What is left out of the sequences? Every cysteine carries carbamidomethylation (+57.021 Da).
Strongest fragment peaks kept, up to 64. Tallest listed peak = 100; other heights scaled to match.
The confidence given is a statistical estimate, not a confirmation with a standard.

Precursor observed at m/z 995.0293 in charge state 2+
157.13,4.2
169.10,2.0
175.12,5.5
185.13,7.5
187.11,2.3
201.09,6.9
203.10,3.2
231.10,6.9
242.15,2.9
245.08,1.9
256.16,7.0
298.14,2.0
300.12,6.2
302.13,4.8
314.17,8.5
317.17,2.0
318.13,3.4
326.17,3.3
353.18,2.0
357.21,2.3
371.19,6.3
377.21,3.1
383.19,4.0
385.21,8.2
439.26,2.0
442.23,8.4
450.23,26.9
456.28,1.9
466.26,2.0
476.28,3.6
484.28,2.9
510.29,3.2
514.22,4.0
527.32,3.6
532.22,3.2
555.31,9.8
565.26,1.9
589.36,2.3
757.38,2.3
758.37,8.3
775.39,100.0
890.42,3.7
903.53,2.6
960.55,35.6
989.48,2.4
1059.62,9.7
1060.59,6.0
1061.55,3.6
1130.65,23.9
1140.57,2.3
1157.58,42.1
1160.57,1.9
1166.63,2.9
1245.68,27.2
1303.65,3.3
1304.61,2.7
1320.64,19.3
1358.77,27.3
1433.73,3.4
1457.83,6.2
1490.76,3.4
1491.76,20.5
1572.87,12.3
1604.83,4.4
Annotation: 175.12 -> y1+; 203.10 -> a2+; 231.10 -> b2+; 300.12 -> b3-H2O+; 302.13 -> SVD internal; 314.17 -> VDV internal; 318.13 -> b3+; 377.21 -> y3+; 476.28 -> y4+; 514.22 -> b5-H2O+; 532.22 -> b5+; 589.36 -> y5+; 903.53 -> y8+; 960.55 -> y9+; 1059.62 -> y10+; 1130.65 -> y11+; 1245.68 -> y12+; 1358.77 -> y13+; 1457.83 -> y14+; 1572.87 -> y15+
Matches:
  TESVDVLDAVGSNIIVTTR, probability 99%
Modified residues: none
Formula: C84H145N23O32
Precursor error: +0.7 ppm
Backbone bonds with an ion: 14 of 18
Observed mass: 1988.044 Da
Stretches of unproven order: T1-E2, S12-I14
Further peaks fit a co-eluting peptide: AIAELGIYPAVDPLDSTSR/2 at m/z 994.52, with 185.13 -> b2+; 256.16 -> b3+; 385.21 -> b4+; 450.23 -> y4+; 555.31 -> b6+; 565.26 -> y5+; 775.39 -> y7+; 890.42 -> y8+; 1157.58 -> y11+; 1320.64 -> y12+; 1433.73 -> y13+

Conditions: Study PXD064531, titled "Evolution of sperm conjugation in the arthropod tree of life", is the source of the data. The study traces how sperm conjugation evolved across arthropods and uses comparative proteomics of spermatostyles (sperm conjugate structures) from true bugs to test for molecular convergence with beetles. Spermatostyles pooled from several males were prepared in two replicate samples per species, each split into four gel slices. Recorded for this sample: organism: Cuerna striata; material: spermatostyles (pooled from several males); extract: SDS-PAGE gel slice, in-gel tryptic digest; fraction: gel slice 4. Proteins were cut into peptides with trypsin. Acquisition was done on Orbitrap Fusion Lumos.